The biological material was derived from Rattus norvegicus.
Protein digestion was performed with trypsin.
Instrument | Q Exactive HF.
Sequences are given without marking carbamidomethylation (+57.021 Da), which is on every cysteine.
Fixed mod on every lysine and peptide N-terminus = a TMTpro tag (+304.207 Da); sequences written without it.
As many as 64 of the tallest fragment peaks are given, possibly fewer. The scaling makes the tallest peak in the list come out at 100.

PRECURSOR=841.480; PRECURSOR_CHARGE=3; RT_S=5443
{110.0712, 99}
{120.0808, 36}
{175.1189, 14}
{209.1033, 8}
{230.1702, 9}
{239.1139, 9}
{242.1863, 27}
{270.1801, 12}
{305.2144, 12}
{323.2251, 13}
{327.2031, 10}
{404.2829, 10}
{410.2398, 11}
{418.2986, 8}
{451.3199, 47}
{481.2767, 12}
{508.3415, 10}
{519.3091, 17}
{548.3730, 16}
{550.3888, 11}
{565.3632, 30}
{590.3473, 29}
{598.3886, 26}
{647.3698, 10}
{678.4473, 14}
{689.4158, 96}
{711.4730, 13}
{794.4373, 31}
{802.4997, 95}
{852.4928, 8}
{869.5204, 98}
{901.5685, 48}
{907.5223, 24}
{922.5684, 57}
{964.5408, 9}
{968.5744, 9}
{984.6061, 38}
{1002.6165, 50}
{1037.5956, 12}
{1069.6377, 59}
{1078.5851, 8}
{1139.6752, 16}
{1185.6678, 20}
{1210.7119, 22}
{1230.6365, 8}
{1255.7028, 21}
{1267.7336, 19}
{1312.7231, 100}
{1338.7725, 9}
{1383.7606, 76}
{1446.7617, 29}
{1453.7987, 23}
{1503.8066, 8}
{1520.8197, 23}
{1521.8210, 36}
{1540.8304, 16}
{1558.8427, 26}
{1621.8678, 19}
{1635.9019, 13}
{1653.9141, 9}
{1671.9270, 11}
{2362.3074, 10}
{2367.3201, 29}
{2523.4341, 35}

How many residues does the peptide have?
Its length is 22 residues.

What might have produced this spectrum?
VDAVLVTHAGADSLPGLNSLLR
Conf.: 99%

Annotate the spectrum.
imm H: 110.0712
y1: 175.1189
int. HA: 209.1033
int. TH: 239.1139
tag ion: 305.2144
b1: 404.2829
b2: 519.3091
b3: 590.3473
b4: 689.4158
b5: 802.4997
y8-NH3: 852.4928
y8: 869.5204
b6: 901.5685
b7-H2O: 984.6061
b7: 1002.6165
y10: 1069.6377
b8: 1139.6752
b9: 1210.7119
y12: 1255.7028
b10: 1267.7336
y13: 1312.7231
b11: 1338.7725
y14: 1383.7606
b12: 1453.7987
y15: 1520.8197
y15 13C: 1521.8210
b13: 1540.8304
y16: 1621.8678
b14-H2O: 1635.9019
b14: 1653.9141

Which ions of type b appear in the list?
b1, b2, b3, b4, b5, b6, b7, b8, b9, b10, b11, b12, b13 and b14.

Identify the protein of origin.
Microtubule-associated protein 1S (Map1s, P0C5W1), residues 278 to 299.

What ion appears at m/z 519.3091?
m/z 519.3091 is b2: the first 2 residues (VD), charge 1+.